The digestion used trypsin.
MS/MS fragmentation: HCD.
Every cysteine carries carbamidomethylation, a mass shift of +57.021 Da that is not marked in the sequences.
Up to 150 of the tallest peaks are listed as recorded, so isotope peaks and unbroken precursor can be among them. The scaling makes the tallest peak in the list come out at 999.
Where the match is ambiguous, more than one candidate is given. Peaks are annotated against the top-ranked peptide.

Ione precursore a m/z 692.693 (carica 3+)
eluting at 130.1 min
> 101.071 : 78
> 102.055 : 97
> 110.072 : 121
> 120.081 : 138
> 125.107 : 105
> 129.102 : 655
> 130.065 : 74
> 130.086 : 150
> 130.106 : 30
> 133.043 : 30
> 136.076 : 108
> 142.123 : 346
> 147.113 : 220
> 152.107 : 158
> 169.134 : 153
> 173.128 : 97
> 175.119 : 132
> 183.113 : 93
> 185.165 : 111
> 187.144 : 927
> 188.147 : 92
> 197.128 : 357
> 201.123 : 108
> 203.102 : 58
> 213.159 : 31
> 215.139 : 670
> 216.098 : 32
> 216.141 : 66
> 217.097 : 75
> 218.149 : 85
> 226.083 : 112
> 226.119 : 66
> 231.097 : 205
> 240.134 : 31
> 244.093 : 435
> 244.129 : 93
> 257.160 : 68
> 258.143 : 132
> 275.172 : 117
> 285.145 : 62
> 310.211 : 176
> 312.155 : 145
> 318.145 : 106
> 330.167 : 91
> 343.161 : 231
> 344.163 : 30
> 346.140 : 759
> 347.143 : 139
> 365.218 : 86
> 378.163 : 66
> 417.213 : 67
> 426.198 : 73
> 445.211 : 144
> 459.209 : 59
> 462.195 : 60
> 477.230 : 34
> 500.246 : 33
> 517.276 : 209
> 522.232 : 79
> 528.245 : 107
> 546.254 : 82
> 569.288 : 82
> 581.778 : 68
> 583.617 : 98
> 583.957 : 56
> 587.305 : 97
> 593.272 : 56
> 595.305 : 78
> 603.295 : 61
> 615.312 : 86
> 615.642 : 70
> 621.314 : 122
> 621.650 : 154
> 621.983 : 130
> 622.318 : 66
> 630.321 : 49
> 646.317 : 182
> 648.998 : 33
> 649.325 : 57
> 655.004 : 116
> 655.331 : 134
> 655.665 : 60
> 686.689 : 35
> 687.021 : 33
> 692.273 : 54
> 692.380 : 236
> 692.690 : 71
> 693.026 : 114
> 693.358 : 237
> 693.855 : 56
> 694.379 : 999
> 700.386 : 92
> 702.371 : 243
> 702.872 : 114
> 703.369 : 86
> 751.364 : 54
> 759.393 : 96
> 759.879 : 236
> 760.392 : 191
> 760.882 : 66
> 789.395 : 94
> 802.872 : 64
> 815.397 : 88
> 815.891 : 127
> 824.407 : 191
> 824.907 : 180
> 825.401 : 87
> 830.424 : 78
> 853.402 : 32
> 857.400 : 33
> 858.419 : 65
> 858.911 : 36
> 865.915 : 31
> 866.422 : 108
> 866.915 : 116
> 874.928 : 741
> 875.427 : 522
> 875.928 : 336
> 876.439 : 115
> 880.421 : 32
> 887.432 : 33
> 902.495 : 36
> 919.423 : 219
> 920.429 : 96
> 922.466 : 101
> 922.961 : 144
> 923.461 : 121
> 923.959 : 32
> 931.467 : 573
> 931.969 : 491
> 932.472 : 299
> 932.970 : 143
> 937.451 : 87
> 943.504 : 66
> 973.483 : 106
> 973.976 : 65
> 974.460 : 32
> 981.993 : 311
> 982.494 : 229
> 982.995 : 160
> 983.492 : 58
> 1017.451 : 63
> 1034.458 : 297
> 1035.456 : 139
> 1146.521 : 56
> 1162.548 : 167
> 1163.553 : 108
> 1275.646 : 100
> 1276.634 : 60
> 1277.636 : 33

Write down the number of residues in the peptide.
Its length is 17 residues.

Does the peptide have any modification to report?
No.

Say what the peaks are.
147.113 y1, 275.172 y2, 517.276 y4, 646.317 y5, 759.393 y6, 919.423 y7, 1034.458 y8, 1162.548 y9, 581.778 y9++, 1275.646 y10, 702.371 y11++, 759.879 y12++, 824.407 y13++, 874.928 y14++, 583.617 y14+++, 931.467 y15++, 621.314 y15+++, 981.993 y16++, 215.139 b2, 129.102 y1-H2O, 130.086 y1-NH3, 257.160 y2-H2O, 258.143 y2-NH3, 500.246 y4-NH3, 751.364 y12-NH3++, 815.397 y13-H2O++, 815.891 y13-NH3++, 865.915 y14-H2O++, 866.422 y14-NH3++, 922.466 y15-H2O++, 922.961 y15-NH3++, 973.483 y16-NH3++, 197.128 b2-H2O, 310.211 b3-H2O, 187.144 a2, 686.689 prec-H2O+++, 692.690 prec+++, 203.102 TE-CO internal, 216.098 EN-CO internal, 226.083 EN-H2O internal, 231.097 TE internal, 244.093 EN internal, 244.129 DK internal, 459.209 LTED internal, 101.071 imm Q, 102.055 imm E, 133.043 imm C(cam), 130.106 y1-H2O iso1, 188.147 a2 iso1, 216.141 b2 iso1, 583.957 y14+++ iso1, 621.650 y15+++ iso1, 621.983 y15+++ iso2, 622.318 y15+++ iso3, 687.021 prec-H2O+++ iso1, 693.026 prec+++ iso1, 693.358 prec+++ iso2, 702.872 y11++ iso1, 703.369 y11++ iso2, 824.907 y13++ iso1, 825.401 y13++ iso2, 875.427 y14++ iso1, 875.928 y14++ iso2, 920.429 y7 iso1, 923.461 y15-NH3++ iso1, 923.959 y15-NH3++ iso2, 931.969 y15++ iso1, 932.472 y15++ iso2, 932.970 y15++ iso3, 973.976 y16-NH3++ iso1, 982.494 y16++ iso1, 982.995 y16++ iso2, 983.492 y16++ iso3, 1035.456 y8 iso1, 1163.553 y9 iso1

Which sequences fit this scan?
LTLTEDKLKDCLENQQK (almost certain, 99%)